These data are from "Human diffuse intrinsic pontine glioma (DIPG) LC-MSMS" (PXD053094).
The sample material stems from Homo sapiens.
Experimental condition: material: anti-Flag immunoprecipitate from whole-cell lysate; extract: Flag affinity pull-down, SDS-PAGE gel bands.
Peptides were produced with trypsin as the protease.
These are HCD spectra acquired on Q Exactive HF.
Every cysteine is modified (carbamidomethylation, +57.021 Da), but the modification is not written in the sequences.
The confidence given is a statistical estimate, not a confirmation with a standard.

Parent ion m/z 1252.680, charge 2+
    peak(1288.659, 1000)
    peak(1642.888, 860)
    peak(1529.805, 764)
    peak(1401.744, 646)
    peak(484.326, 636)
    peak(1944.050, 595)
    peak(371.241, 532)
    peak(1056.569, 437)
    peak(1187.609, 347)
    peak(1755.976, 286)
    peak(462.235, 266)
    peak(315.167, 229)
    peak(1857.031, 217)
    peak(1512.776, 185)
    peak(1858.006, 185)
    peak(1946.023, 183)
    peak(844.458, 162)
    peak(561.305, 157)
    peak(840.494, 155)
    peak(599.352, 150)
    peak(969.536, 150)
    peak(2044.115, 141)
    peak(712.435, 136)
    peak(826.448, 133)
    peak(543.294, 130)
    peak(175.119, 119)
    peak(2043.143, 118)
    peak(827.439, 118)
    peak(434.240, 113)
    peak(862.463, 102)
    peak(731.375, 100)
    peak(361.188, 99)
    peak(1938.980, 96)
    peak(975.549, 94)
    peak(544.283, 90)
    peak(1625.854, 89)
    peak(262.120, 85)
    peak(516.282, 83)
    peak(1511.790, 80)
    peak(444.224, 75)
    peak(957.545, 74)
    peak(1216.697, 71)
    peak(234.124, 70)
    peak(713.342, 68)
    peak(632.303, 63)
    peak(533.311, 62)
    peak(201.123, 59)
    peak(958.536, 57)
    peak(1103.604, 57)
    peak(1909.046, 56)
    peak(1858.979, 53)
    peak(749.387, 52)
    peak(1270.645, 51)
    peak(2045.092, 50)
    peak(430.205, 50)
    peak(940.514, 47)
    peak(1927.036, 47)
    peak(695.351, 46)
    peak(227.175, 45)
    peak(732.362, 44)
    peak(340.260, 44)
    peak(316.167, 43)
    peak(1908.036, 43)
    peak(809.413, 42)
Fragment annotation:
ion	m/z
y1	175.119
b2	201.123
int(LL)	227.175
int(NF-CO)	234.124
int(NF)	262.120
b3	315.167
int(NFV)	361.188
y3	371.241
a4	434.240
b4-H2O	444.224
b4	462.235
y4	484.326
a5	533.311
b5-H2O	543.294
b5-NH3	544.283
b5	561.305
y5	599.352
y6	712.435
b7-H2O	731.375
b7-NH3	732.362
b7	749.387
y7	840.494
b8-H2O	844.458
b8	862.463
b9-H2O	957.545
y8	969.536
b9	975.549
y9	1056.569
b10	1103.604
y10	1187.609
b11	1216.697
y11-H2O	1270.645
y11	1288.659
y12	1401.744
y13-H2O	1511.790
y13-NH3	1512.776
y13	1529.805
y14-NH3	1625.854
y14	1642.888
y15	1755.976
y16	1857.031
y17-NH3	1927.036
y17	1944.050
Match: SLNFVSTLLQITMSEQLDLPVR, probability 99%
Modifications: none | Formula: C111H186N28O35S | Calculated monoisotopic mass: 2503.3356 Da | Matched intensity: 85% | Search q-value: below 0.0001 | Precursor neutral mass: 2503.345 Da | Residues whose order the peaks leave open: S1-L2, P20-V21